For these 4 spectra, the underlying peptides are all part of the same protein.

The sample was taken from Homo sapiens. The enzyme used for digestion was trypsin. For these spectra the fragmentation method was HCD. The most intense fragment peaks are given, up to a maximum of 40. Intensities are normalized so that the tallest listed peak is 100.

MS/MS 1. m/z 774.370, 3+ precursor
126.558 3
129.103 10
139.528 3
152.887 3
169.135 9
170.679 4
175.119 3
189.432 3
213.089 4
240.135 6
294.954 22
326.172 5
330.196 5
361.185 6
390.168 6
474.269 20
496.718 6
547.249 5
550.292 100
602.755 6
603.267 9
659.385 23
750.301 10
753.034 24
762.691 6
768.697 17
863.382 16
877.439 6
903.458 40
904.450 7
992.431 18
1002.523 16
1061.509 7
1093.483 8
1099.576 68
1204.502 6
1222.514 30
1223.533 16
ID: KEDTEM[+15.9949]LETEPVEDGKLGER
Match confidence: very strong, 99%
Also possible: nothing close
Fragment matches:
- y1+, 175.119
- b2-H2O+, 240.135
- EPV internal, 326.172
- y6++, 330.196
- y3+, 361.185
- EM[+15.9949]L internal, 390.168
- y4+, 474.269
- b8++, 496.718
- b9++, 547.249
- y10++, 550.292
- b10-H2O++, 602.755
- b5+, 603.267
- y6+, 659.385
- b6+, 750.301
- precursor-CH4SO+++, 753.034
- precursor-NH3+++, 768.697
- b7+, 863.382
- y8+, 903.458
- b8+, 992.431
- y9+, 1002.523
- b9+, 1093.483
- y10+, 1099.576
- b10-H2O+, 1204.502
- b10+, 1222.514

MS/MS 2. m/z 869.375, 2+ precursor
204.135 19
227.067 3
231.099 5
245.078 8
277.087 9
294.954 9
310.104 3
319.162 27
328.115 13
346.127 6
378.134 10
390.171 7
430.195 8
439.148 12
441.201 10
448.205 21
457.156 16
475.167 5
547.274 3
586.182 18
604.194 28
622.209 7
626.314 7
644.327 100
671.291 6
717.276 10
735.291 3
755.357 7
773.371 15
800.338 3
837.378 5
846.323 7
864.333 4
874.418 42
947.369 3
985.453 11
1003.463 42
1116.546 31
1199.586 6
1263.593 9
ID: EDTEM[+15.9949]LETEPVEDGK
Match confidence: very strong, 99%
Also possible: nothing close
Fragment matches:
- y2+, 204.135
- b2-H2O+, 227.067
- TE internal, 231.099
- b2+, 245.078
- EM[+15.9949] internal, 277.087
- y3+, 319.162
- b3-H2O+, 328.115
- b3+, 346.127
- TEM[+15.9949] internal, 378.134
- EM[+15.9949]L internal, 390.171
- y4-H2O+, 430.195
- PVED internal, 441.201
- y4+, 448.205
- b4-H2O+, 457.156
- b4+, 475.167
- y5+, 547.274
- b5-H2O+, 604.194
- b5+, 622.209
- y6-H2O+, 626.314
- y6+, 644.327
- b6-CH4SO+, 671.291
- b6-H2O+, 717.276
- b6+, 735.291
- y7-H2O+, 755.357
- y7+, 773.371
- b7-CH4SO+, 800.338
- precursor-CH4SO++, 837.378
- b7-H2O+, 846.323
- b7+, 864.333
- y8+, 874.418
- b8-H2O+, 947.369
- y9-H2O+, 985.453
- y9+, 1003.463
- y10+, 1116.546
- y11-CH4SO+, 1199.586
- y11+, 1263.593

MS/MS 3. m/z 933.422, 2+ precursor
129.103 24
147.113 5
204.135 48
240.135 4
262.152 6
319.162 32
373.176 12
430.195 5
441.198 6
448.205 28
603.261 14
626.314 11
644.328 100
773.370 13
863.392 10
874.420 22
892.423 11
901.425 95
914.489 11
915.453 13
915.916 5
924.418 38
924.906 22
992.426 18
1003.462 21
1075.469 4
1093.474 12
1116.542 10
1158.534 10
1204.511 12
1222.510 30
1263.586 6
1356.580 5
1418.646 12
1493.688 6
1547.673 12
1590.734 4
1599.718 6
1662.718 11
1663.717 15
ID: KEDTEM[+15.9949]LETEPVEDGK
Match confidence: very strong, 99%
Also possible: nothing close
Fragment matches:
- y1-H2O+, 129.103
- y1+, 147.113
- y2+, 204.135
- b2-H2O+, 240.135
- y3+, 319.162
- b3+, 373.176
- y4-H2O+, 430.195
- PVED internal, 441.198
- y4+, 448.205
- b5+, 603.261
- y6-H2O+, 626.314
- y6+, 644.328
- y7+, 773.370
- b7+, 863.392
- y8+, 874.420
- precursor-CH4SO++, 901.425
- precursor-H2O++, 924.418
- precursor-NH3++, 924.906
- b8+, 992.426
- y9+, 1003.462
- b9-H2O+, 1075.469
- b9+, 1093.474
- y10+, 1116.542
- b10-H2O+, 1204.511
- b10+, 1222.510
- y11+, 1263.586
- b12+, 1418.646
- y13+, 1493.688
- b13+, 1547.673
- b14+, 1662.718
- b14+ isotope, 1663.717

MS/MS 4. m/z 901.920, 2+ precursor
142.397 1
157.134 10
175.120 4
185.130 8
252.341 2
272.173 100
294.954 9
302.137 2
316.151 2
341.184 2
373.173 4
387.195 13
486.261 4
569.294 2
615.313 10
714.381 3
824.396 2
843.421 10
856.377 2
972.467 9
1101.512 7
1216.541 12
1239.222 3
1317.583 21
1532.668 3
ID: ALSDVTDEEEVQ[+0.9840]VDPR
Match confidence: very strong, 99%
Also possible: nothing close
Fragment matches:
- a2+, 157.134
- y1+, 175.120
- b2+, 185.130
- y2+, 272.173
- SDV internal, 302.137
- LSD internal, 316.151
- b5+, 486.261
- b6-H2O+, 569.294
- y5+, 615.313
- y6+, 714.381
- y7+, 843.421
- y8+, 972.467
- y9+, 1101.512
- y10+, 1216.541
- b12+, 1317.583

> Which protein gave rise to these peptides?
Mitogen-activated protein kinase 6 (MAPK6, Q16659).

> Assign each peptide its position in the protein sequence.
ALSDVTDEEEVQVDPR (384-399), KEDTEMLETEPVEDGK (636-651), KEDTEMLETEPVEDGKLGER (636-655), EDTEMLETEPVEDGK (637-651).

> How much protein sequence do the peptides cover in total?
Coverage 5% (36/721 residues).